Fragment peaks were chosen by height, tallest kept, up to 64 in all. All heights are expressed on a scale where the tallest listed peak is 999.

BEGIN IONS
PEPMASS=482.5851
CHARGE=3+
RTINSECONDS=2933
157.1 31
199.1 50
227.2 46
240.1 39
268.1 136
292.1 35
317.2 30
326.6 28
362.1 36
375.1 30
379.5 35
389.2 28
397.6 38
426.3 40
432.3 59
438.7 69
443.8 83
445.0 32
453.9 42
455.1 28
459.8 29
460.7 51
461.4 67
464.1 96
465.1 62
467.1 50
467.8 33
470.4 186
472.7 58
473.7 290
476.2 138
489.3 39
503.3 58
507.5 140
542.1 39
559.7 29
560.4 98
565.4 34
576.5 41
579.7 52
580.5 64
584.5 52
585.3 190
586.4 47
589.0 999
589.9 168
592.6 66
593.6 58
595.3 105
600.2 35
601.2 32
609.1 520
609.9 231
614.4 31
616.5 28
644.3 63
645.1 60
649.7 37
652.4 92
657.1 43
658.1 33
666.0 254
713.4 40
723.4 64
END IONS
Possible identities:
  [Carbamidomethyl]-KFGAVYQYGDIK | 0.40
  K[Carbamidomethyl]FGAVYQYGDIK | 0.10
What each peak is under the best match: 595.3 [y(5)+] | 560.4 [b(5)+] | 443.8 [y(7)++] | 432.3 [y(4)+] | 426.3 [b(7)++]

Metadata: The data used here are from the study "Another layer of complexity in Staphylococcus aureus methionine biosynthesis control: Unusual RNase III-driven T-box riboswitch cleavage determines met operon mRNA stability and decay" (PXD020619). The sample under study is from Staphylococcus aureus subsp. aureus str. Newman. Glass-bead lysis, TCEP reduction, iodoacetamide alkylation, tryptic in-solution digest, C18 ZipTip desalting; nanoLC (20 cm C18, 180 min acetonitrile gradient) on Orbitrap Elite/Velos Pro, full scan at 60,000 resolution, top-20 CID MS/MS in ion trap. The sample: strain: Newman; material: cells; medium: chemically defined medium without methionine; treatment: methionine addition after methionine deprivation; dose: 10 mM methionine; time: 60 min after methionine addition; method: Orbitrap Elite, label-free. Proteins were proteolysed with trypsin. Tandem mass spectra were obtained by CID. MS2 resolution: low (0.5 m/z tolerance).